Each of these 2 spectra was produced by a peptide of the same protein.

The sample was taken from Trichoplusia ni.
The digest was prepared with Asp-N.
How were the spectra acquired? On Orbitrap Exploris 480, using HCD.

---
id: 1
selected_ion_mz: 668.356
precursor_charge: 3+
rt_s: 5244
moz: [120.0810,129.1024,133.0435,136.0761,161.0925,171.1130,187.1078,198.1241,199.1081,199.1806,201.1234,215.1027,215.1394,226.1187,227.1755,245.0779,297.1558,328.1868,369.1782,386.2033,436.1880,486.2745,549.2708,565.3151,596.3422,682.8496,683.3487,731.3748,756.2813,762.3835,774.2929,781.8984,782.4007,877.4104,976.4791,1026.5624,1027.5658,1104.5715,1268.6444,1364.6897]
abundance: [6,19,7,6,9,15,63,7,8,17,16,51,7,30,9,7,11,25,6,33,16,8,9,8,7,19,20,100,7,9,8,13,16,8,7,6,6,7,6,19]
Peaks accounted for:
436.19 y3 +C(+57.02)EK
549.27 y4 +L
762.38 y6 +NV
877.41 y7 +D
976.48 y8 +V
1104.57 y9 +K
1364.69 y11 +PY
682.85 y11(2+)
731.37 y12(2+) +P
781.90 y13(2+) +T
215.10 b2 +DV
328.19 b3 +I
129.10 y1-H2O
187.11 a2
171.11 int TP-CO
199.11 int TP
199.18 int II-CO
215.14 int IT
227.18 int II
486.27 int PPYK
133.04 imm(C(cam))
136.08 imm(Y)
683.35 y11(2+)+i
782.40 y13(2+)+i
Putative IDs:
  DVIITPPYKVDNVLC(+57.02)EK	almost certain, 99%

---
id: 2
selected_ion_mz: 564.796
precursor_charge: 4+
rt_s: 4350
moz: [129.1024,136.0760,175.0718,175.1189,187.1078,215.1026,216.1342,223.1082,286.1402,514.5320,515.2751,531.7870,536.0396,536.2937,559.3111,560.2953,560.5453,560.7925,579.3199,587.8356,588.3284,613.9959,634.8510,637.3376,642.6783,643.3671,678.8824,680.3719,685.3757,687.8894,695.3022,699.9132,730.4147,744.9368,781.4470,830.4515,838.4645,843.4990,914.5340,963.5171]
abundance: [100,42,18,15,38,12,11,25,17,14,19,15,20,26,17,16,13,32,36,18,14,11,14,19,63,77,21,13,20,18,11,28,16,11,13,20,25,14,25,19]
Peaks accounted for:
175.12 y1 +R
515.28 y7(2+)
579.32 y8(2+) +K
643.37 y9(2+) +K
699.91 y10(2+) +I
781.45 y11(2+) +Y
838.46 y12(2+) +N
559.31 y12(3+)
963.52 y14(2+) +SY
642.68 y14(3+)
685.38 y15(3+) +K
536.04 y16(4+) +S
695.30 b6
637.34 y4-NH3
634.85 y9-NH3(2+)
175.07 a2
560.30 parent-H2O(4+)
560.55 parent-NH3(4+)
216.13 int SK
136.08 imm(Y)
536.29 y16(4+)+i
560.79 parent-NH3(4+)+i
Putative IDs:
  DSKSYNYIKKFVERHWR	almost certain, 99%

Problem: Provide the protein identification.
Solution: Protein LSM12 homolog A-like (LOC113491639, A0A7E5V8A1).

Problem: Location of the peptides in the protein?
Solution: DVIITPPYKVDNVLCEK (139-155), DSKSYNYIKKFVERHWR (156-172).

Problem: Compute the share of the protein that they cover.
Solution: They cover 34 of 185 residues (18%).